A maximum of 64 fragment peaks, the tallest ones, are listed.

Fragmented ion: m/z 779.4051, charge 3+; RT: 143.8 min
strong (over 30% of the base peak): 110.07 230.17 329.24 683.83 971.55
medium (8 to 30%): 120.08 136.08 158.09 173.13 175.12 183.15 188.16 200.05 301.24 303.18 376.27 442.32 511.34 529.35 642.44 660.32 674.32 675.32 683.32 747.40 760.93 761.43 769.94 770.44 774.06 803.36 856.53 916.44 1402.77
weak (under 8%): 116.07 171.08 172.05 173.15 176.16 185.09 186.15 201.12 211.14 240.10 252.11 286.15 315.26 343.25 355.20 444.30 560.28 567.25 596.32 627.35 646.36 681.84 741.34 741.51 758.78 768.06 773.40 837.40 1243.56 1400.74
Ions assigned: 110.07 H immonium, 158.09 y1-NH3, 173.13 internal LS-CO, 175.12 y1, 201.12 internal LS, 230.17 whole tag, 252.11 internal NH, 286.15 y2-NH3, 301.24 a1, 303.18 y2, 329.24 b1, 442.32 b2, 511.34 b3-H2O, 529.35 b3, 560.28 y4, 642.44 b4, 674.32 y5, 683.32 y11^2+, 683.83 y11^2+ isotope, 741.51 b5, 773.40 p-H2O^3+, 803.36 y6, 856.53 b6, 916.44 y7, 971.55 b7, 1402.77 b11-H2O
Ranking:
1) (tmt)-VLSLVDDPTNHIENQEQR (confidence 99%)
Precursor mass error: -1.5 ppm
Share of listed intensity explained: 61%
Bonds covered: 13 of 17
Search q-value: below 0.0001
Protein match: Large ribosomal subunit protein mL37 (Mrpl37, Q6AXT0)
Protein positions: 136-153
Species: Rattus norvegicus
Observed mass: 2335.193 Da

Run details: Species in the dataset: Mus musculus and Rattus norvegicus. Digestion protease: trypsin. MS instrument: Q Exactive HF.